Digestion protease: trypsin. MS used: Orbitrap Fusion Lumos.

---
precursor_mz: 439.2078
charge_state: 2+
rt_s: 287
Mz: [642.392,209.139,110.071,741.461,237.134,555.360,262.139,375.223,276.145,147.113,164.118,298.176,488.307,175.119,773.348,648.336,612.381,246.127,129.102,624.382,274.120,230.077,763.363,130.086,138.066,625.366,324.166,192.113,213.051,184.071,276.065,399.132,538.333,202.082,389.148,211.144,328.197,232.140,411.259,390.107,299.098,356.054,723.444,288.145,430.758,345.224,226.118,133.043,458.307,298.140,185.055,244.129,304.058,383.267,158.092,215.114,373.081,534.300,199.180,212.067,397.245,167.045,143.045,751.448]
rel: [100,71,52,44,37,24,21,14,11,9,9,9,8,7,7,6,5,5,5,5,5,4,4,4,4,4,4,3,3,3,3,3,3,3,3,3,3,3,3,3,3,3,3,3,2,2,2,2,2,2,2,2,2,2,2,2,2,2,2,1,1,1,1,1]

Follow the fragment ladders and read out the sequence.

The precursor, m/z 439.2078 with charge state 2+, has neutral mass 876.401 Da.

The y series goes from the C-terminus, and its starting value is water plus a proton (19.018):
y1 147.113: +128.095 = K
y2 262.139: +115.026 = D
y3 375.223: +113.084 = L/I
y4 488.307: +113.084 = L/I
y5 648.336: +160.029 = C(+57.02)
y6 763.363: +115.027 = D
Gap between the last y ion and the whole peptide (MH+): 114.05 = N

b-ion series, N-terminus onward, starting at 1.007 (a proton):
b2 230.077: +229.070 = possibly D + N (order not shown)
b3 390.107: +160.030 = C(+57.02)

Spectrum assigned to NDC(+57.02)IIDK (calc. 876.401 Da). Caveat: nothing in these steps tells L from I.

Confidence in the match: high, 99%
What each peak is:
mz,ion
129.102,y1-H2O+
130.086,y1-NH3+
133.043,imm(C(cam))
147.113,y1+
202.082,a2+
212.067,b2-H2O+
213.051,b2-NH3+
230.077,b2+
244.129,y2-H2O+
262.139,y2+
373.081,b3-NH3+
375.223,y3+
390.107,b3+
488.307,y4+
648.336,y5+
763.363,y6+